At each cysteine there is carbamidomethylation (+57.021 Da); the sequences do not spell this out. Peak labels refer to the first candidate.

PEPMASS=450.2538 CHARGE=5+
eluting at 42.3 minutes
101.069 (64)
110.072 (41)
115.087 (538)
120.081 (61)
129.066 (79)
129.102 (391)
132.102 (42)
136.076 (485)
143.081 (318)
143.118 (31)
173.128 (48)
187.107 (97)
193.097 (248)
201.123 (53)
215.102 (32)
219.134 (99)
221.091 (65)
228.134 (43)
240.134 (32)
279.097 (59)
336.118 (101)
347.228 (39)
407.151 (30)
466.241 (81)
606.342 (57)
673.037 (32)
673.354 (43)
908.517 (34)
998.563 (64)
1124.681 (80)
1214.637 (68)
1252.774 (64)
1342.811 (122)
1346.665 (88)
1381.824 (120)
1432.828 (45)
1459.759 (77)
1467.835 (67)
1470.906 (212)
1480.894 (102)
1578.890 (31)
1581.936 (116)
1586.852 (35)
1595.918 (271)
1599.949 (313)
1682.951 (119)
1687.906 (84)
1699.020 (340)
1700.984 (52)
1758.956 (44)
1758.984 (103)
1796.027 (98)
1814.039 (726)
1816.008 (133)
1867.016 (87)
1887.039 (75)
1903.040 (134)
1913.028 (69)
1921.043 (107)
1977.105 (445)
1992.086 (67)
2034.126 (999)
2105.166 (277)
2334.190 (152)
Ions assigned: 132.102 -> y1 +L, 219.134 -> y2 +S, 347.228 -> y3 +K, 1342.811 -> y12, 1470.906 -> y13 +K, 1599.949 -> y14 +E, 1699.020 -> y15 +V, 1814.039 -> y16 +D, 1977.105 -> y17 +Y, 2034.126 -> y18 +G, 2105.166 -> y19 +A, 143.081 -> b2 +AA, 201.123 -> y2-H2O, 1581.936 -> y14-H2O, 1796.027 -> y16-H2O, 115.087 -> a2, 101.069 -> internal AG-CO, 129.066 -> internal AG, 187.107 -> internal DV-CO, 193.097 -> internal GY-CO, 215.102 -> internal DV, 221.091 -> internal GY, 279.097 -> internal YD, 336.118 -> internal GYD, 136.076 -> immonium Y
Best candidate: AAAGYDVEKNNSRIKLGLKSL
Estimated probability: 0.99
Modified residues: none | Elemental formula: C98H167N29O31 | Measured neutral mass: 2246.233 Da

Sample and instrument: This one is from Mus musculus. These peptides were analyzed without prior protease digestion. Instrument: Q Exactive.